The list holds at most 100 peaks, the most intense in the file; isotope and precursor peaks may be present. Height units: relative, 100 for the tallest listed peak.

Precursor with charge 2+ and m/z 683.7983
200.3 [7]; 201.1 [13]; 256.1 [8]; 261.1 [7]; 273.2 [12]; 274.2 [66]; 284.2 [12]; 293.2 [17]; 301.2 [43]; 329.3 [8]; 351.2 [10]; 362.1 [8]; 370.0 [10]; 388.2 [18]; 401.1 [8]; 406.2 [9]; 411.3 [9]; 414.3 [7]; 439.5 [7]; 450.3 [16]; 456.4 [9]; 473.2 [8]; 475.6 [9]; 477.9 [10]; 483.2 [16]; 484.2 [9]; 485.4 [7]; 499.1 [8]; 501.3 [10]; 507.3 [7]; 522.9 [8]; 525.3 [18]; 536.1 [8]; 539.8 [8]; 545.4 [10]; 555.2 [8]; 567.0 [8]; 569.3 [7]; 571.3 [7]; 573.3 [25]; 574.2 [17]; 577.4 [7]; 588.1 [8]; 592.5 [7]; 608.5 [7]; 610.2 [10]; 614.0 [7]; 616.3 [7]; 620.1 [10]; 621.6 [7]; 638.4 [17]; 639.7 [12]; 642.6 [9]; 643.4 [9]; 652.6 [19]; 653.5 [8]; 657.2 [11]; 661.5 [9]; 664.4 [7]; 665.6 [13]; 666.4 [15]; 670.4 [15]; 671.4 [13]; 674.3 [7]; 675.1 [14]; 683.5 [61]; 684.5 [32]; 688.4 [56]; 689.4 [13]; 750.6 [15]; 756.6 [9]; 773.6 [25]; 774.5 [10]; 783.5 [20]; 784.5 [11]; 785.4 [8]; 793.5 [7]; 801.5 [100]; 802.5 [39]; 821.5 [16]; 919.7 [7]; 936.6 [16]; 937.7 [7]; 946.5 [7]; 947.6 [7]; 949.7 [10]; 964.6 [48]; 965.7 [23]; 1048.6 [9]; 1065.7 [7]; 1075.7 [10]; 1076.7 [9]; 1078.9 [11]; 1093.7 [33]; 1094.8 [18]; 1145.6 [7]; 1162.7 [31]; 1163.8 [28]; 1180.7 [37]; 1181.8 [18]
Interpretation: YHSNADLYESPA
Match confidence: confident, 99%
Chemical formula: C60H83N15O22; Calculated monoisotopic mass: 1365.5837 Da; Matched intensity: 47%; Bonds covered: 8 of 11; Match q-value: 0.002; Termini: one end was not made by the enzyme
Peak identities:
y3 274.2
b2 301.2
b3 388.2
b5 573.3
b6 688.4
b7 801.5
b8 964.6
b9 1093.7
b10 1180.7
y6-H2O 661.5
y10-H2O 1048.6
b5-H2O 555.2
b6-H2O 670.4
b7-H2O 783.5
b8-H2O 946.5
b9-H2O 1075.7
b10-H2O 1162.7
a2 273.2
a5 545.4
p-H2O 2+ 675.1
b6 iso1 689.4
b7 iso1 802.5
b8 iso1 965.7
b9-H2O iso1 1076.7
b9 iso1 1094.8
b10-H2O iso1 1163.8
b10 iso1 1181.8

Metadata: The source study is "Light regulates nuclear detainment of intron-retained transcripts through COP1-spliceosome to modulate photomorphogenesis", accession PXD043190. Organism: Arabidopsis thaliana. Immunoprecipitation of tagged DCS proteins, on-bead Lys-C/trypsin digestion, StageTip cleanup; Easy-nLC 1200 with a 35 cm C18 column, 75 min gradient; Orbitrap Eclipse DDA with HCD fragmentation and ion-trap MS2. The sample: genotype: DCS4 overexpression (Flag tag); treatment: immunoprecipitation bait DCS4 (Flag tag). Digestion enzyme: trypsin. These are HCD spectra. Fragment masses are of low resolution, good to about 0.5 m/z.